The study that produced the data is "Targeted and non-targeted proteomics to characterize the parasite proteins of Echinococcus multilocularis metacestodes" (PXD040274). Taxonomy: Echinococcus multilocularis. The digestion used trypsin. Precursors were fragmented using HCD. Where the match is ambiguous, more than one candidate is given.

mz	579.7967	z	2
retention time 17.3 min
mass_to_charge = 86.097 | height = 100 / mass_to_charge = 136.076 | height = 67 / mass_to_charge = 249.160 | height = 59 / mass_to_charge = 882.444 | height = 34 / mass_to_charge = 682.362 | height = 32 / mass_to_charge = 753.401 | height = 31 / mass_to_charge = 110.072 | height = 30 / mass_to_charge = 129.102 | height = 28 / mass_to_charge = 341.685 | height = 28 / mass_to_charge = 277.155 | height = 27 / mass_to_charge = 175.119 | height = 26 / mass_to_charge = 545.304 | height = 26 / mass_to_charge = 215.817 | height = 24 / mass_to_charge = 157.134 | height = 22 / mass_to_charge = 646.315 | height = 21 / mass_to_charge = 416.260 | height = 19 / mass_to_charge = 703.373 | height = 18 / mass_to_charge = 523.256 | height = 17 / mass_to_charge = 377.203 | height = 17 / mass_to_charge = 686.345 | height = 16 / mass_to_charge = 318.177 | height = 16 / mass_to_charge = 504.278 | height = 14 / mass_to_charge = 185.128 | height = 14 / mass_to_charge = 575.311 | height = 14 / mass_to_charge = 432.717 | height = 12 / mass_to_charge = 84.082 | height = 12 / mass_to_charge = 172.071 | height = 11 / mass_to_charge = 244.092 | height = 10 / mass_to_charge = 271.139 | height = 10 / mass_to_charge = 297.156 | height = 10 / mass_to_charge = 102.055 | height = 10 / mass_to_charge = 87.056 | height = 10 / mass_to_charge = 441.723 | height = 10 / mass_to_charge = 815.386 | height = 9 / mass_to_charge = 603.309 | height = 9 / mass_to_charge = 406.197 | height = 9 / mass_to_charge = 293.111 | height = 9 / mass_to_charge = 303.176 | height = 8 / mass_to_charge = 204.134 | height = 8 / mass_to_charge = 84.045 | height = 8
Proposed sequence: LYEAHEIQR
Match confidence: 99%
Also possible: none
Elemental formula: C51H79N15O16
Theoretical neutral mass: 1157.5829 Da
Precursor mass error: -3.5 ppm
Matched intensity: 68%
Bonds covered: 8 of 8
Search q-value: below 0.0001
Species: Echinococcus multilocularis
Measured neutral mass: 1157.579 Da
Stretches of unproven order: none
Interpreted peaks: imm. L/I 86.097, imm. Y 136.076, a(2) 249.160, y(7) 882.444, y(5) 682.362, y(6) 753.401, imm. H 110.072, y(5)²⁺ 341.685, b(2) 277.155, y(1) 175.119, y(4) 545.304, y(3) 416.260, y(8)²⁺ 523.256, y(6)²⁺ 377.203, y(7)-H2O²⁺ 432.717, imm. E 102.055, y(7)²⁺ 441.723, b(3) 406.197, internal YE 293.111, y(2) 303.176, imm. E-H2O 84.045
Probable second peptide in the scan: LANGVQASVNGK/2 at m/z 579.32, with b(2) 185.128, y(2) 204.134, y(3) 318.177, y(5) 504.278, y(6) 575.311, y(7) 703.373